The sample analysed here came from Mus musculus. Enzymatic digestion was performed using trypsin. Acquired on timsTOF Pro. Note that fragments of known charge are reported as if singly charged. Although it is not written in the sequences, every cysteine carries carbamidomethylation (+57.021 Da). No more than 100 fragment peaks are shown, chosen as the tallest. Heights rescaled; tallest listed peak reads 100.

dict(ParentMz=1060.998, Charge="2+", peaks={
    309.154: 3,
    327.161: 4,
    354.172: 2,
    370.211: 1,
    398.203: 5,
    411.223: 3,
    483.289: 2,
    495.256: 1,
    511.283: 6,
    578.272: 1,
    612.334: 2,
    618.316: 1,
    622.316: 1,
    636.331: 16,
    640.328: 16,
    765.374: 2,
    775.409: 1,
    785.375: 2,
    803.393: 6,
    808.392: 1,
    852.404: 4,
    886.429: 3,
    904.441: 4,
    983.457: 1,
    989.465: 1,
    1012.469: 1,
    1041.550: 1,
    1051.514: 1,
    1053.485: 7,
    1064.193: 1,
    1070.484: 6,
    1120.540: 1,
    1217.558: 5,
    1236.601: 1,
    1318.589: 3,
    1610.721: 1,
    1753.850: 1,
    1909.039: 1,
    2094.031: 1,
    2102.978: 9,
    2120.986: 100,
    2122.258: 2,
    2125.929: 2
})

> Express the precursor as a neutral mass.
Taking the proton mass 1.00728 off the m/z and then multiplying by 2 gives 2119.981 Da.

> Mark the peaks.
411.22 [y3], 636.33 [y5], 765.37 [y6], 852.40 [y7], 983.46 [y8], 1070.48 [y9], 1217.56 [y10], 1318.59 [y11], 1610.72 [y13], 1012.47 [y17++], 327.16 [b3], 398.20 [b4], 511.28 [b5], 640.33 [b6], 803.39 [b7], 904.44 [b8], 1051.51 [b9], 618.32 [y5-H2O], 309.15 [b3-H2O], 622.32 [b6-H2O], 785.38 [b7-H2O], 886.43 [b8-H2O], 1120.54 [b10-H2O], 370.21 [a4], 483.29 [a5], 612.33 [a6], 2120.99 [precursor]

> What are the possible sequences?
PQTALEYTFSMSEPQTYK - confident

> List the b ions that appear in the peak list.
b3, b4, b5, b6, b7, b8 and b9.